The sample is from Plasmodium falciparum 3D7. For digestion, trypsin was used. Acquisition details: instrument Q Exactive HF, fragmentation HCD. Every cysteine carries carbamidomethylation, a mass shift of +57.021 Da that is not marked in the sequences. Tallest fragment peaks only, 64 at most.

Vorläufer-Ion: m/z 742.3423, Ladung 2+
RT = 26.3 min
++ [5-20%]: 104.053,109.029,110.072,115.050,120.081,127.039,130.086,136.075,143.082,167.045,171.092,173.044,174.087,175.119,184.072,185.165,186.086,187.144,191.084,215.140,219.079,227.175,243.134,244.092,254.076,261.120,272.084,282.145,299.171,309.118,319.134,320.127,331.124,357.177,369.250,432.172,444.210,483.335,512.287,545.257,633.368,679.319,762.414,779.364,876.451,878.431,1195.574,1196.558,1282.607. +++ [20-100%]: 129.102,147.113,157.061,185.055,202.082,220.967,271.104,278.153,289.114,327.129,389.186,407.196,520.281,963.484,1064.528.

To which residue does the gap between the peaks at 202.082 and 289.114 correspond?
Gap 87.032: serine (S), residue mass 87.032.

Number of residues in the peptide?
The peptide is 13 residues long.

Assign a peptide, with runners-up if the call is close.
SNSMTSNELLEMK (99%)

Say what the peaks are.
202.082 [b2], 289.114 [b3], 271.104 [b3-H2O], 1064.528 [y9], 147.113 [y1], 278.153 [y2], 129.102 [y1-H2O], 963.484 [y8], 520.281 [y4], 389.186 [y3-H2O], 407.196 [y3], 185.055 [b2-NH3], 130.086 [y1-NH3], 244.092 [NE internal], 633.368 [y5], 272.084 [b3-NH3], 1282.607 [y11], 357.177 [NEL internal], 876.451 [y7], 331.124 [SNE internal], 174.087 [a2], 104.053 [imm M], 191.084 [SM-CO internal], 1195.574 [y10], 444.210 [SNEL internal], 762.414 [y6], 215.140 [EL-CO internal], 432.172 [TSNE internal], 243.134 [EL internal], 219.079 [SM internal], 227.175 [LL internal], 261.120 [a3], 320.127 [SMT internal], 184.072 [b2-H2O]

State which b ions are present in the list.
b2 and b3.

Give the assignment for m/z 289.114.
m/z 289.114 corresponds to b3, i.e. the first 3 residues (SNS), charge 1+.

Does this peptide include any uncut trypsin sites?
Missed sites: 0.

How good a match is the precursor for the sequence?
Theoretical m/z = 742.3420, thus error = +0.4 ppm.